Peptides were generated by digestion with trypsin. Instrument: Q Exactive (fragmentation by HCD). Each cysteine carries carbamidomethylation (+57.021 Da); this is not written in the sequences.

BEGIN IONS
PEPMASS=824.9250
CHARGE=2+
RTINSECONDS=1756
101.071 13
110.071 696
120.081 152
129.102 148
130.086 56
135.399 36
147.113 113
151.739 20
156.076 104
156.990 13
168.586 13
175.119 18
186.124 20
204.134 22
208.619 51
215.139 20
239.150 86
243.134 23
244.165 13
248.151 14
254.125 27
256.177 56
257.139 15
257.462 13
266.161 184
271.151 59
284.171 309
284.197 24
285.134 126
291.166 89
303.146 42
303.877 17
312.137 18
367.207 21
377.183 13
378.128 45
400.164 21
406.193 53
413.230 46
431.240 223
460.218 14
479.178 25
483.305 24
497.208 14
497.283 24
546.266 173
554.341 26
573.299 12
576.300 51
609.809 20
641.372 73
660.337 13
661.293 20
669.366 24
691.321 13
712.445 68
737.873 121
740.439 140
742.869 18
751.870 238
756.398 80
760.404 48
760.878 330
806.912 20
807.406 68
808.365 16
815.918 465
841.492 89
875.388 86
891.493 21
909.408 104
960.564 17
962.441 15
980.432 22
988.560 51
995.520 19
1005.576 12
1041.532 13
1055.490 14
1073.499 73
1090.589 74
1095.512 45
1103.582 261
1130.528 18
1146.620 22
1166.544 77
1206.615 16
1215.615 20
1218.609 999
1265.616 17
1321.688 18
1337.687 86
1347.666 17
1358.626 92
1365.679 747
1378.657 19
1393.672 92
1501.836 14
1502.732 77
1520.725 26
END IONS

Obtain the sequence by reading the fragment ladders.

The precursor m/z of 824.9250 at charge 2+ translates to a neutral mass of 1647.835 Da.

Start at 19.018 (water plus a proton) and follow the y series from the C-terminus:
y1 147.113: +128.095 = K
y2 284.171: +137.058 = H
y3 431.240: +147.069 = F
y4 546.266: +115.026 = D
y5 661.293: +115.027 = D
y6 808.365: +147.072 = F
y7 909.408: +101.043 = T
y9 1095.512: +186.104 = tentatively S + V, order unknown
y10 1166.544: +71.032 = A
y11 1265.616: +99.072 = V
y? 1393.672: +128.056 = tentatively Q, or A + G, order unknown
What is left from the last y ion to MH+: 255.17 = tentatively R + V, order unknown

We read the b series from the N-terminus, starting from a proton (1.007):
b2 256.177: +255.170 = tentatively R + V, order unknown
b? 483.305: +227.128 = tentatively A + R, or L/I + N, or Q + V, order unknown
b? 554.341: +71.036 = A
b? 641.372: +87.031 = S
b? 740.439: +99.067 = V
b? 841.492: +101.053 = T
b? 988.560: +147.068 = F
b? 1103.582: +115.022 = D
b? 1218.609: +115.027 = D
b? 1365.679: +147.070 = F
b? 1502.732: +137.053 = H
Whole peptide (MH+, less water) minus the last b ion: 128.10 = K

From these steps alone: [255.170 Da][128.056 Da]VASVTFDDFHK.

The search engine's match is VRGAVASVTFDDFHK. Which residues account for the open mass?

255.170: VR, 255.170 by calculation
128.056: GA, 128.059 by calculation
Total: 1647.837 Da calculated, 1647.835 Da from the precursor.

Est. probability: 0.99
Fragment annotation: y1 (147.113) | y2 (284.171) | y3 (431.240) | y4 (546.266) | y5 (661.293) | y6 (808.365) | y7 (909.408) | y9 (1095.512) | y10 (1166.544) | y11 (1265.616) | y13 (1393.672) | b2 (256.177) | b5 (483.305) | b6 (554.341) | b7 (641.372) | b8 (740.439) | b9 (841.492) | b10 (988.560) | b11 (1103.582) | b12 (1218.609) | b12(2+) (609.809) | b13 (1365.679) | b14 (1502.732) | b14(2+) (751.870) | y1-H2O (129.102) | y1-NH3 (130.086) | y2-H2O (266.161) | y3-H2O (413.230) | b2-NH3 (239.150) | b4-NH3 (367.207) | b13-H2O (1347.666) | b14-H2O(2+) (742.869) | a8 (712.445) | a10 (960.564) | a13 (1337.687) | p-H2O(2+) (815.918) | int. FH-CO (257.139) | int. FH (285.134) | int. FDD (378.128) | int. DFH (400.164) | int. TFDD (479.178) | H immonium (110.071) | F immonium (120.081)